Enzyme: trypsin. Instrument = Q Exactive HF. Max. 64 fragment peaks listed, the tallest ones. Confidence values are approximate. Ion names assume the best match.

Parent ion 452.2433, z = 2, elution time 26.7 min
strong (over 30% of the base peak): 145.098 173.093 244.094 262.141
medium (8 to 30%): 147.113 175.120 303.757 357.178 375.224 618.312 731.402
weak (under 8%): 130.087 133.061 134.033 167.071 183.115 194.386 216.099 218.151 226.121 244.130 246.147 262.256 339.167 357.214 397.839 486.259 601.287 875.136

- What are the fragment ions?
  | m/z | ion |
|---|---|
| 147.113 | y1 |
| 262.141 | y2 |
| 375.224 | y3 |
| 618.312 | y5 |
| 731.402 | y6 |
| 173.093 | b2 |
| 130.087 | y1-17 |
| 244.130 | y2-18 |
| 357.214 | y3-18 |
| 486.259 | y4-17 |
| 601.287 | y5-17 |
| 145.098 | a2 |
| 216.099 | int(DQ-28) |
| 244.094 | int(DQ) |
| 357.178 | int(LDQ) |

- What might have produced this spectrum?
  TALDQIN(deam)K (confidence 98%)

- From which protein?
  Histidine-rich glycoprotein (hrg, A0A915VF08), residues 36 to 43.